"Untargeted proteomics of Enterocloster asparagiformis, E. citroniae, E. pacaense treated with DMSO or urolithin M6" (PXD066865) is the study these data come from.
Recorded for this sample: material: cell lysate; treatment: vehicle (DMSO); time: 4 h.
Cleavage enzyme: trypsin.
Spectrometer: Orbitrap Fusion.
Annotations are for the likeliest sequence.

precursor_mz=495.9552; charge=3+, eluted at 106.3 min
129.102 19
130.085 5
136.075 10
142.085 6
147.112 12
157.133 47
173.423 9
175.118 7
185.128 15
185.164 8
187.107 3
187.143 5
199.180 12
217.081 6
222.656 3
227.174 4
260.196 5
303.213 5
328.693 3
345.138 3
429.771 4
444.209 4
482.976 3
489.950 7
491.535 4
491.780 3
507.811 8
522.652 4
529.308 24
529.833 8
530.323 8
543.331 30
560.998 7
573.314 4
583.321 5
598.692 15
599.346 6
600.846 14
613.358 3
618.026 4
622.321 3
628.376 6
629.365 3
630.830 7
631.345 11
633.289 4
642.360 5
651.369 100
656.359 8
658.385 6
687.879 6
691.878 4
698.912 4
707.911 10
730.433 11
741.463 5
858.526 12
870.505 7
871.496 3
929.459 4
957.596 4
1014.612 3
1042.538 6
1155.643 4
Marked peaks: 147.112 -> y1, 260.196 -> y2, 187.143 -> y3++, 730.433 -> y6, 858.526 -> y7, 429.771 -> y7++, 957.596 -> y8, 1014.612 -> y9, 507.811 -> y9++, 543.331 -> y10++, 600.846 -> y11++, 651.369 -> y12++, 707.911 -> y13++, 185.128 -> b2, 129.102 -> y1-H2O, 130.085 -> y1-NH3, 613.358 -> y5-H2O, 642.360 -> y12-H2O++, 698.912 -> y13-H2O++, 157.133 -> a2, 489.950 -> prec-H2O+++, 199.180 -> internal LL-CO, 217.081 -> internal TD, 227.174 -> internal LL, 345.138 -> internal TDAG
Peptide: ALTDAGVKVEELLK
Estimated confidence: 99%
Modified residues: none
Chemical formula: C66H116N16O22
Monoisotopic mass: 1484.8450 Da
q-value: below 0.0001
Protein match: D-galactose/methyl-galactoside binding periplasmic protein MglB (CLOSTASPAR_03035, C0D198)
Residues: 275-288
Organism: [Clostridium] asparagiforme
Order not fixed by the main ion series: V9-E11